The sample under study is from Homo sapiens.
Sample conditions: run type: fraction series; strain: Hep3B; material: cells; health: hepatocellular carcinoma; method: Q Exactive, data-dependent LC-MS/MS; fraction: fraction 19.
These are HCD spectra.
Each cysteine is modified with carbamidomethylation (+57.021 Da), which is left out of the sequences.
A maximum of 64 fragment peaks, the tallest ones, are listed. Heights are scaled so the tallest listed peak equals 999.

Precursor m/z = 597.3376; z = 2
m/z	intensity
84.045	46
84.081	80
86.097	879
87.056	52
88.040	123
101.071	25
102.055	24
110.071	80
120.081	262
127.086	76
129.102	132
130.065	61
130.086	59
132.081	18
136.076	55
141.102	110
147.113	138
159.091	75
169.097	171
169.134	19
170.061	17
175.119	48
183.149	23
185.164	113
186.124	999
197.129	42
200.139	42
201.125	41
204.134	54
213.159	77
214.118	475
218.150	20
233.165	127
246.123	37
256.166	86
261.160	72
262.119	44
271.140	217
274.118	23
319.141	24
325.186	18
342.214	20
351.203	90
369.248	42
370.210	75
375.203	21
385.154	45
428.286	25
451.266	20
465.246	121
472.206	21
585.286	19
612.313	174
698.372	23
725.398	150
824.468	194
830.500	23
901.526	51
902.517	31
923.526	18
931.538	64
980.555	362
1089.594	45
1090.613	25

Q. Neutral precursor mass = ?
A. The value is 1192.661 Da, the product of (m/z − 1.00728) and 2.

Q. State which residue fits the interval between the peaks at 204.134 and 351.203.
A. Peak-to-peak difference 147.069; matches phenylalanine (F), residue mass 147.068.

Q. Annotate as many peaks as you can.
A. y1 (147.113), y2 (204.134), y3 (351.203), y4 (465.246), y5 (612.313), y6 (725.398), y7 (824.468), y8 (923.526), y9 (980.555), b2 (214.118), b3 (271.140), b4 (370.210), y1-18 (129.102), y1-17 (130.086), b5-18 (451.266), a1 (87.056), a2 (186.124), a4 (342.214), internal VL-28 (185.164), internal VL (213.159), internal LF-28 (233.165), internal VGV (256.166), internal LF (261.160), internal FN (262.119), internal NFG (319.141), internal GVVL (369.248), internal LFN (375.203), Imm-K-17 (84.081), Imm-L/I (86.097), Imm-F (120.081)

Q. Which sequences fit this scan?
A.
1) NVGVVLFNFGK | 0.99

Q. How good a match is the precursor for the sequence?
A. Error +0.2 ppm vs. calculated m/z 597.3375.

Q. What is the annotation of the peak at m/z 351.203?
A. What appears at m/z 351.203 is y3, namely the last 3 residues (FGK), charge 1+.